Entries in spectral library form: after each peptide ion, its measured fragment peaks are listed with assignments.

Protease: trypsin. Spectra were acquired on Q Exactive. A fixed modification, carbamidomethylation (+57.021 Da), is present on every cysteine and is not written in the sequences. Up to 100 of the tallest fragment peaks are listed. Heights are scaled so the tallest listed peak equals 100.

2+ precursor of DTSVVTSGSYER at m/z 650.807
```text
1) 1084.526 (15) "y10"
2) 997.486 (6) "y9"
3) 944.508 (5)
4) 898.428 (100) "y8"
5) 880.417 (3) "y8-H2O"
6) 842.143 (2)
7) 799.359 (98) "y7"
8) 781.347 (3) "y7-H2O"
9) 779.790 (2)
10) 756.339 (3)
11) 754.356 (2)
12) 698.308 (33) "y6"
13) 660.370 (5)
14) 611.282 (21) "y5"
15) 554.255 (4) "y4"
16) 537.232 (2) "y4-NH3"
17) 450.196 (4) "y3-NH3"
18) 443.158 (5)
19) 404.191 (1)
20) 403.182 (5) "b4"
21) 385.173 (22) "b4-H2O"
22) 367.162 (2)
23) 357.178 (3)
24) 356.421 (1)
25) 339.167 (2)
26) 304.114 (8) "b3"
27) 293.114 (2) "int YE"
28) 290.682 (1)
29) 287.136 (3) "y2-NH3"
30) 286.104 (61) "b3-H2O"
31) 270.145 (3)
32) 269.331 (2)
33) 268.093 (57)
34) 250.082 (3)
35) 240.097 (2)
36) 223.109 (2)
37) 217.082 (15) "b2"
38) 201.124 (4) "int VT"
39) 199.072 (24) "b2-H2O"
40) 189.088 (15) "a2"
41) 187.108 (9) "int SV"
42) 175.119 (26) "y1"
43) 173.281 (1)
44) 173.130 (2) "int VT-CO"
45) 171.150 (4)
46) 171.076 (4)
47) 159.113 (14) "int SV-CO"
48) 158.092 (4) "y1-NH3"
49) 153.067 (4)
50) 147.112 (9)
51) 144.066 (11)
52) 141.103 (2)
53) 136.076 (20) "Y immonium"
54) 130.086 (2)
55) 129.103 (26)
56) 120.082 (1)
57) 116.071 (2)
58) 112.088 (2) "R-NH3 immonium"
59) 110.071 (2)
```
Certainty: 99%